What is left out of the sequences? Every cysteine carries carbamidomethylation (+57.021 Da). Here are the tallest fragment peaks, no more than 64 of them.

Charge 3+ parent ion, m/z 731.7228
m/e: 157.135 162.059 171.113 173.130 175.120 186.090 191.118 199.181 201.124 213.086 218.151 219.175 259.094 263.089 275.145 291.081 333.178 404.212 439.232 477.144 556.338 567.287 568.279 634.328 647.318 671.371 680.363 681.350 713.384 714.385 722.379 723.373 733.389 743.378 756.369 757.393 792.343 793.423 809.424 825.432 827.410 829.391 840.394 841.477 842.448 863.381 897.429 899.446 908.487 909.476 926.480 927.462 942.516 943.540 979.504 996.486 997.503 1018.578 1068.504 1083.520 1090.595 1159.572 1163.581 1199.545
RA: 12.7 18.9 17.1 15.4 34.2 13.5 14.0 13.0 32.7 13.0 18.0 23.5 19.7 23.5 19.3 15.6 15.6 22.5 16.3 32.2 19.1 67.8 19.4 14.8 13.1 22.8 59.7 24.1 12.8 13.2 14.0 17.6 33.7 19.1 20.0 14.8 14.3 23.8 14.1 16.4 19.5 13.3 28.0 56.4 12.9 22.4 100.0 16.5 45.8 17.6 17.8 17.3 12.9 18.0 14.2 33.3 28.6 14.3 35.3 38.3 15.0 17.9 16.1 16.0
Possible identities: {"GLGGAVQELTALSVGCIQTYR": 0.99}
PTMs: only the fixed ones | Elemental formula: C94H157N27O31S | Monoisotopic mass: 2192.1260 Da | Precursor mass error: +9.4 ppm | Cleavages seen: 11 of 20 | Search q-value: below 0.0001 | Source protein: BLOC-1-related complex subunit 6 (BORCS6, Q96GS4) | Location: 281-301 | Taxon: Homo sapiens | Order not fixed by the main ion series: G1-L2, G3-L9, A11-L12, T19-Y20
Peak assignments: 171.113 (b2) | 175.120 (y1) | 275.145 (y4-H2O++) | 439.232 (y3) | 567.287 (y4) | 634.328 (y11++) | 680.363 (y5) | 825.432 (b9) | 840.394 (y6) | 897.429 (y7) | 908.487 (b10-H2O) | 909.476 (b10-NH3) | 926.480 (b10) | 979.504 (b11-H2O) | 996.486 (y8) | 1083.520 (y9)

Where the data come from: Material from Homo sapiens was analysed. The sample was digested using trypsin. The peptide ions were fragmented by HCD; the mass spectrometer was Q Exactive HF.